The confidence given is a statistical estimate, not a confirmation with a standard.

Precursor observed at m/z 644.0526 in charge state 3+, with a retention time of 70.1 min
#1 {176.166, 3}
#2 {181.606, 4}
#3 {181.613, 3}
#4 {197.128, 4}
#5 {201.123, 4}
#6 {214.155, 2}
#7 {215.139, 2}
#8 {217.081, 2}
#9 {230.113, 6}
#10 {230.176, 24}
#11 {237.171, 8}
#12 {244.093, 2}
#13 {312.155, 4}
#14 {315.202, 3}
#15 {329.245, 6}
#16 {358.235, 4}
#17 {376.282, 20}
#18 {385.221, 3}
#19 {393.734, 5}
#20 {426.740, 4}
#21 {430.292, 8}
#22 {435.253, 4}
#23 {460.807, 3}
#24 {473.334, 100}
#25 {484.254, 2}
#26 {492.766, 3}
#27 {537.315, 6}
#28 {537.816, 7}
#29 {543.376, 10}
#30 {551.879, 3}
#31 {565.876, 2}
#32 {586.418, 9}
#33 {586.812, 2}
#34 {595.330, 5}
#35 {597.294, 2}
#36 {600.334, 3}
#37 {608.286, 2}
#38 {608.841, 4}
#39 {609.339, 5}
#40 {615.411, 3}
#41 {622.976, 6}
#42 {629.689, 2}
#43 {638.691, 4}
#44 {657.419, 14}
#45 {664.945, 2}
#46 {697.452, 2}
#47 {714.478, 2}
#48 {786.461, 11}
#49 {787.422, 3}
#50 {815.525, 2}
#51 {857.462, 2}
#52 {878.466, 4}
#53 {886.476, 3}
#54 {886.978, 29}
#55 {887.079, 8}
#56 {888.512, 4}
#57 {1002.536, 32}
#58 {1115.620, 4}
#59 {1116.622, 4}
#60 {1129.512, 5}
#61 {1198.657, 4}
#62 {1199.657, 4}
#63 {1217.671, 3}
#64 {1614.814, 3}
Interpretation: [+229.1629]-VTLNETDLTQIPK[+229.1629]
Match probability: 0.99
Alternatives: -
Modifications: a TMT 6/10/11-plex tag on the N-terminus and a TMT 6/10/11-plex tag on K13 | Formula: C80[13C]8H150N18[15N]2O27 | Theoretical neutral mass: 1929.1188 Da | Error: +8.9 ppm | Matched intensity: 53% | Backbone bonds with an ion: 11 of 12 | Protein match: Acid stress chaperone HdeB (hdeB, P0AET2) | Protein positions: 70-82 | Order not fixed by the main ion series: T6-D7
Peak assignments:
237.171 y2^2+
329.245 b1
376.282 y1
430.292 b2
473.334 y2
543.376 b3
586.418 y3
657.419 b4
697.452 y4-17
714.478 y4
786.461 b5
815.525 y5
1002.536 b7
1115.620 b8
1116.622 b8 iso1
1198.657 b9-18
1199.657 b9-17

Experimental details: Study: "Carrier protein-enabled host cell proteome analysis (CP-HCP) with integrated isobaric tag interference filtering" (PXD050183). Sample organism: Escherichia coli. The study tests how a high-abundance recombinant protein (BSA) interferes with quantification of E. coli host cell proteins in TMT-multiplexed carrier-proteome experiments. It compares MS2 and MS3 (SPS with real-time search) acquisition methods and introduces an interference detection channel to flag co-isolation and co-fragmentation. Experimental condition: strain: DH5-alpha; material: cell lysate digest; medium: LB broth. The protease here was trypsin. Acquired on Orbitrap Fusion with HCD.